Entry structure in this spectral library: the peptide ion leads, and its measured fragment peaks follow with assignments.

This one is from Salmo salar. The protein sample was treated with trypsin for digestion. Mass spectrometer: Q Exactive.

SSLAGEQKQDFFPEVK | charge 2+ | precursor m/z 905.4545
	176.020=27
	194.030=23
	210.025=28
	227.103=43 PE internal
	246.181=58 y2
	270.145=30 b3-H2O
	288.155=18 b3
	315.128=5 GEQ internal
	326.171=30 PEV internal
	333.217=5
	357.213=7 y3-H2O
	385.209=5
	416.108=4
	472.277=100 y4
	533.779=6
	545.262=4 b6
	558.366=5
	569.275=6
	573.263=5
	619.346=28 y5
	666.330=8
	670.321=26
	726.361=6 y12 2+
	726.865=7 y12 2+ 13C
	762.374=18
	766.406=8 y6
	776.373=8
	783.406=10 b8-H2O
	881.436=19 y7
	884.452=42
	952.487=7
	983.517=18
	1009.497=9 y8
	1044.488=8 b10
	1051.478=8
	1137.593=19 y9
	1189.622=25
	1338.638=16 b12
	1451.711=20 y12
	1474.707=7
	1522.748=9 y13
P(correct): 0.99

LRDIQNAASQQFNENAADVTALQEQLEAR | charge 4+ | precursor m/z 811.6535
	159.113=15
	175.119=18 y1
	187.108=13
	210.025=58
	216.097=11 SQ internal
	240.134=13
	242.149=18 IQ internal
	246.156=33 y2
	257.124=6 QQ internal
	260.197=6
	265.118=61
	273.134=19
	275.101=22
	293.114=20
	306.160=6
	344.123=29
	362.134=60
	375.199=29 y3
	380.145=18
	415.198=23
	433.210=13
	441.744=5 b8 2+
	443.192=15
	461.200=21
	487.268=14
	488.282=21 y4
	599.320=6 y5-NH3
	601.264=13
	616.343=34 y5
	626.361=21 b5
	643.262=23
	662.270=17
	674.258=17
	740.404=16 b6
	745.386=75 y6
	772.299=26
	856.426=25
	873.441=76 y7
	882.478=47 b8
	885.383=59
	889.735=23
	919.379=15
	950.014=13
	950.761=34
	969.520=24 b9
	982.797=20
	984.462=27
	985.453=36 b18-NH3 2+
	986.530=44 y8
	994.462=6
	1051.022=5
	1057.561=29 y9
	1079.416=9
	1085.506=26 b20-NH3 2+
	1097.569=19 b10
	1124.502=21
	1142.526=100
	1145.529=6
	1158.614=33 y10
	1225.626=18 b11
	1241.589=14 b23-NH3 2+
	1323.529=19
	1328.623=27
	1372.693=19 b12
P(correct): 0.99